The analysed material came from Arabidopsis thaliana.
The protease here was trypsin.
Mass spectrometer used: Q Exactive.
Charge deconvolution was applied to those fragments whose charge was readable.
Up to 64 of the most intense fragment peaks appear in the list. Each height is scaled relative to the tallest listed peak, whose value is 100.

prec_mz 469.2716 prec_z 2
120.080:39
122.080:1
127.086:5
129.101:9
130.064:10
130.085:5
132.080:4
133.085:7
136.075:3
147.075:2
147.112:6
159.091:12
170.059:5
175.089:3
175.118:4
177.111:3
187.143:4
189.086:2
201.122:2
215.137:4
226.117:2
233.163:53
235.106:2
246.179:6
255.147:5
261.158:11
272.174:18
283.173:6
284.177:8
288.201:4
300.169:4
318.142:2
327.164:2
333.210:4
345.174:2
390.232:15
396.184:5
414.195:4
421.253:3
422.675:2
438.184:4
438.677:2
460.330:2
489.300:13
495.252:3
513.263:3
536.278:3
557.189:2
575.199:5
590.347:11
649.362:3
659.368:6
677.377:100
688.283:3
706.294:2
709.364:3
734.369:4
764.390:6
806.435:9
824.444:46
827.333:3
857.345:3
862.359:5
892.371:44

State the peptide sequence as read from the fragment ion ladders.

The precursor's neutral mass is 936.529 Da, given m/z 469.2716 and charge 2+.

y-ion ladder, read starting at the C-terminus, from H2O plus a proton (19.018):
y1 147.112: +128.094 = K
y2 246.179: +99.067 = V
y3 333.210: +87.031 = S
y4 390.232: +57.022 = G
y5 489.300: +99.068 = V
y6 590.347: +101.047 = T
y7 677.377: +87.030 = S
y8 824.444: +147.067 = F
Last y -> MH+ (whole peptide): 113.09 = L/I

Calculated mass 936.528 Da; matched peptide IFSTVGSVK. Note that the steps do not separate L from I.

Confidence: secure, 99%
Explained peaks: 147.112 = y1; 246.179 = y2; 333.210 = y3; 390.232 = y4; 489.300 = y5; 590.347 = y6; 677.377 = y7; 824.444 = y8; 261.158 = b2; 129.101 = y1-H2O; 130.085 = y1-NH3; 659.368 = y7-H2O; 806.435 = y8-H2O; 233.163 = a2; 189.086 = internal-ST; 201.122 = internal-TV; 235.106 = internal-FS; 345.174 = internal-STVG; 120.080 = imm F